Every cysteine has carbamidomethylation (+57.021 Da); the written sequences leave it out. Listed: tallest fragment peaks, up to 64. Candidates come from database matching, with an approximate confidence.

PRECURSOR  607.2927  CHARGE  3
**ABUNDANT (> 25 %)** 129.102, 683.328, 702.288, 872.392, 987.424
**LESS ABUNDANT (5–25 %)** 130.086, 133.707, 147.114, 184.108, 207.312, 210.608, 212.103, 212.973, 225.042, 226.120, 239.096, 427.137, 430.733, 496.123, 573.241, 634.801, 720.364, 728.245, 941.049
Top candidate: DKPNPPALDGIECHEK 99%
Mods: only the fixed ones; Elemental formula: C77H122N22O27S; Monoisotopic mass: 1818.8570 Da; Intensity explained: 80%; Cleavages seen: 8 of 15; Observed mass: 1818.856 Da; Order taken from the database: D1-N4, P6-A7, G10-I11, C13-E15
Labelled peaks: y1-H2O = 129.102; y1-NH3 = 130.086; y1 = 147.114; internal PN-CO = 184.108; internal PN = 212.103; b2-H2O = 226.120; internal ECH = 427.137; y4 = 573.241; y11++ = 634.801; y12++ = 683.328; y5 = 702.288; b7 = 720.364; y7 = 872.392; y8 = 987.424

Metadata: The study covers Spodoptera frugiperda and Trichoplusia ni. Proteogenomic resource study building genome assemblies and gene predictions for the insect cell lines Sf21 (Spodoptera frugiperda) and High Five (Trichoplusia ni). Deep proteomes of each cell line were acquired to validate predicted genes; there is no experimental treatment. Sample details: strain: High Five; material: cells; extract: tryptic peptides, high pH reversed-phase prefractionated; method: MaxQuant Andromeda peak list, HCD FTMS. Digestion protease: trypsin. Peaks come from MaxQuant's processed lists, in which most multiply charged fragments are given as 1+.